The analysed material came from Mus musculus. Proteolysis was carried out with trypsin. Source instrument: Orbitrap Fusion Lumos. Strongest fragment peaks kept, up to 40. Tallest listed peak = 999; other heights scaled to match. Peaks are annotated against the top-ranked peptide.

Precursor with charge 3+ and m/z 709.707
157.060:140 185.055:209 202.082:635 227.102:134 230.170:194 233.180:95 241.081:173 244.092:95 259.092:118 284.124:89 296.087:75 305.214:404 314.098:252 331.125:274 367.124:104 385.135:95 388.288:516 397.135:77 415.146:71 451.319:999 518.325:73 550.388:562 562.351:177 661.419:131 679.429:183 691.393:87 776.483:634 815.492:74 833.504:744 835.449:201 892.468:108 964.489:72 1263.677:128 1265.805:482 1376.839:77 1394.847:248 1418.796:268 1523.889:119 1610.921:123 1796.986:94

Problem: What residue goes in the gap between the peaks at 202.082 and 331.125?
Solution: gap=129.043; residue=glutamate (E); residue mass=129.043

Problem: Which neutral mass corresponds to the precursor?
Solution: 2126.099 Da, where the mass equals 3 times (m/z − 1.00728).

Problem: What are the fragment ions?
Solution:
185.055,b2-NH3
202.082,b2
227.102,int PE
241.081,int EE-H2O
244.092,int NE
259.092,int EE
284.124,int GPE
305.214,cleaved tag
314.098,b3-NH3
331.125,b3
451.319,y1
550.388,y2
562.351,int EK[TMTpro]
661.419,y3-H2O
679.429,y3
691.393,int EEK[TMTpro]
776.483,y4
815.492,y5-H2O
833.504,y5
1265.805,y6
1376.839,y7-H2O
1394.847,y7
1523.889,y8
1610.921,y9
1796.986,y11

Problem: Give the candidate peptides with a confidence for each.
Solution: SNEEGSEEK[TMTpro]GPEVK[TMTpro], probability 99%

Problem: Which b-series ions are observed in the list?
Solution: b2 and b3.